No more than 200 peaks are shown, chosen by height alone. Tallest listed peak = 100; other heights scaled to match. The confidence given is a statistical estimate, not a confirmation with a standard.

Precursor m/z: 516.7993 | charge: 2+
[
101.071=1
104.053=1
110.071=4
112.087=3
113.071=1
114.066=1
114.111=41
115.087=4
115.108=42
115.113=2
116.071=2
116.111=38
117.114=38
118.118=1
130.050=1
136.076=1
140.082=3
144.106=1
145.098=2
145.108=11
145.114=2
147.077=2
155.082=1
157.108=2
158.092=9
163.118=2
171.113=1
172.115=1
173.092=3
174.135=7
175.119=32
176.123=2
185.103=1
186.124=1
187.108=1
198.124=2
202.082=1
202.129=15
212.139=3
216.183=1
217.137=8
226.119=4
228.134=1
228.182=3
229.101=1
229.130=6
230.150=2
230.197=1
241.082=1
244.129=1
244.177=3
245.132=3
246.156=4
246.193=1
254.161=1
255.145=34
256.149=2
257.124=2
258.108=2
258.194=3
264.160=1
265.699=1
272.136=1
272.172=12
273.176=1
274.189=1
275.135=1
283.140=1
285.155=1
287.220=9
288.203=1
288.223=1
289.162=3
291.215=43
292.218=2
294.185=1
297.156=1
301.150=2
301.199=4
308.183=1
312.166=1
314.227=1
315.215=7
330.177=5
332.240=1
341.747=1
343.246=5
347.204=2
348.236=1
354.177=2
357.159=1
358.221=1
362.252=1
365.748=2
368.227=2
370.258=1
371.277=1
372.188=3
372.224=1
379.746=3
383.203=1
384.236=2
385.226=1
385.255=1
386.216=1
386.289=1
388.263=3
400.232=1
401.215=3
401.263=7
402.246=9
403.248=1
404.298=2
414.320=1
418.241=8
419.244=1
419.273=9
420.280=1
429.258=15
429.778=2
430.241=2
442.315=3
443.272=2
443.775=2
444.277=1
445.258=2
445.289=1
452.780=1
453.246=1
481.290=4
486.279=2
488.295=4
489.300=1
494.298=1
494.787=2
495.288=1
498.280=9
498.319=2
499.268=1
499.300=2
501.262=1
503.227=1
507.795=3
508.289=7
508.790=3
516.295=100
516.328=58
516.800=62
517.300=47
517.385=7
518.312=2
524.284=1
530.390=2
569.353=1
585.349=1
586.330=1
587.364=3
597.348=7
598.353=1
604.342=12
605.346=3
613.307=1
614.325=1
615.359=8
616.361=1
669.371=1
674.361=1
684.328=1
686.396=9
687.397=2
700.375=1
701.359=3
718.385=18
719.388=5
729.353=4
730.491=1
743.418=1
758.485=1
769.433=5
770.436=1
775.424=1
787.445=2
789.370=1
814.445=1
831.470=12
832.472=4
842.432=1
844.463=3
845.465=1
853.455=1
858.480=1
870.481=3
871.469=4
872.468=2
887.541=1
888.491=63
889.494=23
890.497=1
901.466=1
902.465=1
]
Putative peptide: (itraq4)-GLNSVATAR
Match probability: 0.99
Mods: an iTRAQ 4-plex tag on the N-terminus
Chemical formula: C40[13C]3H77N14[15N]O14
Share of listed intensity explained: 50%
From protein: Epoxide hydrolase 1 (Ephx1, Q9D379)
Residues: 198-206
Species: Mus musculus
Order not shown by the fragments: S4-V5
Fragment matches:
516.800	precursor++
517.300	precursor++ isotope
115.108	reporter
114.111	reporter
116.111	reporter
117.114	reporter
175.119	y1
718.385	y7
202.129	b1
429.258	b3
831.470	y8
604.342	y6
145.108	intact tag
498.280	b4-H2O
287.220	a2
686.396	b6
158.092	y1-NH3
418.241	y4
615.359	b5
508.289	precursor-NH3++
401.263	a3
174.135	a1
597.348	b5-H2O
315.215	b2
229.130	y2-NH3
719.388	y7 isotope
330.177	y3-NH3
769.433	b7-H2O
832.472	y8 isotope
226.119	internal ATA-H2O
246.156	y2
507.795	precursor-H2O++
401.215	y4-NH3
701.359	y7-NH3
173.092	internal AT
508.790	precursor-NH3++ isotope
372.188	internal NSVA
605.346	y6 isotope
112.087	immonium R-NH3
587.364	a5
347.204	y3
499.300	y5-H2O
687.397	b6 isotope
157.108	y1-H2O
787.445	b7
301.150	internal NSV
145.098	internal AT-CO
115.113	reporter
176.123	y1 isotope
586.330	y6-H2O
155.082	internal AT-H2O
598.353	b5-H2O isotope
616.361	b5 isotope
770.436	b7-H2O isotope
814.445	y8-NH3
202.082	internal NS
499.268	b4-NH3
187.108	internal SV
228.134	internal LN
244.129	internal ATA
419.244	y4 isotope
118.118	reporter isotope
700.375	y7-H2O
400.232	y4-H2O
858.480	b8
171.113	internal VA
669.371	b6-NH3
283.140	internal NSV-H2O
288.223	a2 isotope

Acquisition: Organism(s): Mus musculus. Proteolysis was carried out with trypsin. Source instrument: Q Exactive.